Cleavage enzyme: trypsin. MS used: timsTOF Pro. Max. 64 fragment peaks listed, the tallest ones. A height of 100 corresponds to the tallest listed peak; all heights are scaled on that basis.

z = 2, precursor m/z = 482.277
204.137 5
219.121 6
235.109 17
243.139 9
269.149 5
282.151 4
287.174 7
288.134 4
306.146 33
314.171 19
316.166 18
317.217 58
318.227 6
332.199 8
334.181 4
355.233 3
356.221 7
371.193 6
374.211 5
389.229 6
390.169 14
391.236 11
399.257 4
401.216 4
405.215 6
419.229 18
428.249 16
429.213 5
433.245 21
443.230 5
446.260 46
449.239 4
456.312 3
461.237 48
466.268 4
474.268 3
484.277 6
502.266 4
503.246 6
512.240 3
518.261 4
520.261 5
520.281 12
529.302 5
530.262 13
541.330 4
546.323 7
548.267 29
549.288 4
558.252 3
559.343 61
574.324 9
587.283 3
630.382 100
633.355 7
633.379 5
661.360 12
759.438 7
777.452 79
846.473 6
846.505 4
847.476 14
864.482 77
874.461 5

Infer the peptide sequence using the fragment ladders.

Precursor record: m/z 482.277 | charge 2+ | neutral mass 962.539 Da.

In the y series, reading runs from the C-terminus and begins at water plus a proton (19.018):
y2 204.137: +185.119 = a gap that fits G + K (order open)
y3 317.217: +113.080 = L/I
y4 446.260: +129.043 = E
y5 559.343: +113.083 = L/I
y6 630.382: +71.039 = A
y7 777.452: +147.070 = F
y8 864.482: +87.030 = S
What remains between the final y ion and the whole peptide (MH+)? 99.06 = V

b series, reading in from the N-terminus, initial value a proton (1.007):
b ion 334.181: +333.174 = a stretch that the mass alone does not identify
b ion 405.215: +71.034 = A

The steps fix VSFALEL<gap 185.119>, where a mass stands for residues that they leave open. I and L are not distinguished.

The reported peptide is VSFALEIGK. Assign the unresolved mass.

185.119: GK, 185.116 by calculation
Total: 962.544 Da calculated, 962.539 Da from the precursor.

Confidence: 0.99
Fragment matches:
204.137	y2
235.109	int(SF)
288.134	int(SFA-H2O)
306.146	int(SFA)
314.171	int(ALE)
316.166	b3-H2O
317.217	y3
332.199	int(FAL)
334.181	b3
389.229	y7(2+)
405.215	b4
419.229	int(SFAL)
428.249	y4-H2O
446.260	y4
461.237	int(FALE)
541.330	y5-H2O
559.343	y5
630.382	y6
759.438	y7-H2O
777.452	y7
846.473	y8-H2O
864.482	y8